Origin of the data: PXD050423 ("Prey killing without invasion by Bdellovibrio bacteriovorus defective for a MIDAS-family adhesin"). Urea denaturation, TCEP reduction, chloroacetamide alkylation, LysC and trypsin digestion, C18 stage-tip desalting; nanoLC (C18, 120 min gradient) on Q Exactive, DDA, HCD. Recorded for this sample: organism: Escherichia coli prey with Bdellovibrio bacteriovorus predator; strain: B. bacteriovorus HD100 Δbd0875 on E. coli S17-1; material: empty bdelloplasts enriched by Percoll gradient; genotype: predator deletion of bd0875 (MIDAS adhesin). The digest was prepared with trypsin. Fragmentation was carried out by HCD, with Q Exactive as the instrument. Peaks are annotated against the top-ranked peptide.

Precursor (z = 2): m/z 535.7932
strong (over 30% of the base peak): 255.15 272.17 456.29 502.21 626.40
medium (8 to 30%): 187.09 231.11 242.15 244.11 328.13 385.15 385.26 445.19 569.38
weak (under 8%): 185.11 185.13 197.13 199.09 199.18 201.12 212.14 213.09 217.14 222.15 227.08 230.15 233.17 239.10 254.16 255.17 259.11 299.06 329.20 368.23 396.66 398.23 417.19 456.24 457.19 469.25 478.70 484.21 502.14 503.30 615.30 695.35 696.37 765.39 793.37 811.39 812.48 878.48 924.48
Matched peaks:
- 272.17: y2
- 385.26: y3
- 456.29: y4
- 569.38: y5
- 626.40: y6
- 812.48: y7
- 259.11: b2
- 445.19: b3
- 502.21: b4
- 615.30: b5
- 254.16: y2-H2O
- 255.15: y2-NH3
- 368.23: y3-NH3
- 398.23: y7-NH3++
- 231.11: a2
- 417.19: a3
- 185.13: internal IA
- 242.15: internal GIA
- 244.11: internal WG
Proposed peptide: (-17.03)-QFWGIALPR (confidence 99%)
Modifications: cyclisation to pyroglutamate on the N-terminus; Formula: C53H75N13O11; Calculated mass: 1069.5709 Da; Cleavages seen: 6 of 8